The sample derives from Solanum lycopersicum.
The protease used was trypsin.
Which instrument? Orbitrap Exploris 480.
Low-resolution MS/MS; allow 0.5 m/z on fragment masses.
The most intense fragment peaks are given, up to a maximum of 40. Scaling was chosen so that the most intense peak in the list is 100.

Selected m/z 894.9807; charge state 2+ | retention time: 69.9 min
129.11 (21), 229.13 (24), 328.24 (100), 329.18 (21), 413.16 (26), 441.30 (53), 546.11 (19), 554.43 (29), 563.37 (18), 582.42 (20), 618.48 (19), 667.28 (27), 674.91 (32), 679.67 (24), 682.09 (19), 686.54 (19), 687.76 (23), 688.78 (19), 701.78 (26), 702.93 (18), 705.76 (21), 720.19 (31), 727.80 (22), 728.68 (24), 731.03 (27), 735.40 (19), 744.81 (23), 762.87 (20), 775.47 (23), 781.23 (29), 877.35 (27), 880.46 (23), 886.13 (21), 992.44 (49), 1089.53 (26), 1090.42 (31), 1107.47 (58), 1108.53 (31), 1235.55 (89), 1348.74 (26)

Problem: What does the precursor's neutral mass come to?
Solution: By the relation M = (m/z − 1.00728) × 2, M is 1787.947 Da.

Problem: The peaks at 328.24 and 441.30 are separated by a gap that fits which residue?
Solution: Observed difference: 113.06. Matching residue: leucine or isoleucine (L/I). Residue mass: 113.08.

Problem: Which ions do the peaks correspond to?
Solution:
129.11 y1-H2O
229.13 b2
328.24 b3
441.30 b4
554.43 b5
618.48 y12(2+)
674.91 y13(2+)
775.47 y8
781.23 y15(2+)
886.13 precursor-H2O(2+)
992.44 y10
1089.53 y11-H2O
1107.47 y11
1108.53 y11 isotope
1235.55 y12
1348.74 y13

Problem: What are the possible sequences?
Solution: LDVLIKDGC[Carbamidomethyl]GTATAQVK (very high, 99%)

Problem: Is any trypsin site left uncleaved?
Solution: Yes, 1; the enzyme did not cut after K6.

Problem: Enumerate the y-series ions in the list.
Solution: y8, y10, y11, y12, y13 and y15.

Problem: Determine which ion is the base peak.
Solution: m/z 328.24 is assigned as b3, that is, the first 3 residues (LDV), charge 1+.